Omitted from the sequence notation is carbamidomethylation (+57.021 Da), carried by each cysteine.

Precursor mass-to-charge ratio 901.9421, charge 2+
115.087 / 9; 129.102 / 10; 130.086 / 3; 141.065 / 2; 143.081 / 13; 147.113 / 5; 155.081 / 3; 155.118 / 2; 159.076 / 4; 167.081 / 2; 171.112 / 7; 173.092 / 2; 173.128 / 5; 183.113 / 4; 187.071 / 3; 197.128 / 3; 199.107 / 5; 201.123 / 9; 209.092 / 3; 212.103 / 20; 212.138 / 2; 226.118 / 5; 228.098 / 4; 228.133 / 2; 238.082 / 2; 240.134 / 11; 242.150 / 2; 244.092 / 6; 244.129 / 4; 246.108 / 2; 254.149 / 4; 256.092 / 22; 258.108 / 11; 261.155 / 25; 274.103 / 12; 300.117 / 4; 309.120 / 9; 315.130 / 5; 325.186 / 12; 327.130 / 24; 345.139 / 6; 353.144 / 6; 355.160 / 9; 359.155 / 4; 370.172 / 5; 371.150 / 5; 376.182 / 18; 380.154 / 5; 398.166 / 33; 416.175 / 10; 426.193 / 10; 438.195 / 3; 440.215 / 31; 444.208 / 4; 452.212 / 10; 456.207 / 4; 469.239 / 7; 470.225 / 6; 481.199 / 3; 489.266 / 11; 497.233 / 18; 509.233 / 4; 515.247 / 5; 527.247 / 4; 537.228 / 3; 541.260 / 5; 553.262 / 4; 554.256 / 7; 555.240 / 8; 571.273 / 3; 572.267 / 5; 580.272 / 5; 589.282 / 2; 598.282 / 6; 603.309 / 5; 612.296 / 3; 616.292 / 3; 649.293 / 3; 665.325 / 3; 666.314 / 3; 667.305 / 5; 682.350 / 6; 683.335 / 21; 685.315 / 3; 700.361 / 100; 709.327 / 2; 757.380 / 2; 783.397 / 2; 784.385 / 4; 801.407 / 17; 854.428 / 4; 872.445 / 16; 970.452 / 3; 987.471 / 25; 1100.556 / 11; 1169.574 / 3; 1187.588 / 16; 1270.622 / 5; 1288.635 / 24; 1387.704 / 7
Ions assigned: a2+ = 115.09; y1-H2O+ = 129.10; y1-NH3+ = 130.09; int(GT-H2O) = 141.07; b2+ = 143.08; y1+ = 147.11; int(AT-H2O) = 155.08; int(GT) = 159.08; int(TP-CO) = 171.11; int(AT) = 173.09; int(TV-CO) = 173.13; int(TV-H2O) = 183.11; int(AD) = 187.07; int(TP) = 199.11; int(TV) = 201.12; int(PN) = 212.10; int(NL) = 228.13; int(ADG) = 244.09; y2-NH3+ = 244.13; int(DGT-H2O) = 256.09; b3+ = 258.11; y2+ = 261.16; int(DGT) = 274.10; b4+ = 315.13; int(PNL) = 325.19; int(ADGT) = 345.14; y3-NH3+ = 359.16; y3+ = 376.18; b5-H2O+ = 398.17; b5+ = 416.18; int(PNLD) = 440.22; y4+ = 489.27; b6-H2O+ = 497.23; b6+ = 515.25; int(PNLDN) = 554.26; b7-H2O+ = 598.28; y5+ = 603.31; b7+ = 616.29; y6-H2O+ = 682.35; y6-NH3+ = 683.34; b8-H2O+ = 685.32; y6+ = 700.36; y7-H2O+ = 783.40; y7-NH3+ = 784.39; y7+ = 801.41; y8-H2O+ = 854.43; y8+ = 872.45; y9-NH3+ = 970.45; y9+ = 987.47; y10+ = 1100.56; y11-H2O+ = 1169.57; y11+ = 1187.59; y12-H2O+ = 1270.62; y12+ = 1288.64; y13+ = 1387.70
First choice: AADGTVTSIDATPNLDNK (prob. 99%)
Cleavages seen: 16 of 17

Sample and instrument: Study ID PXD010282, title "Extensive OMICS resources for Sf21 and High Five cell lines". Species in the dataset: Spodoptera frugiperda and Trichoplusia ni. Experimental condition: strain: Sf21; material: cells; extract: tryptic peptides, high pH reversed-phase prefractionated; method: MaxQuant Andromeda peak list, HCD FTMS. Peptides were produced with trypsin as the protease. Note that fragments of known charge are reported as if singly charged.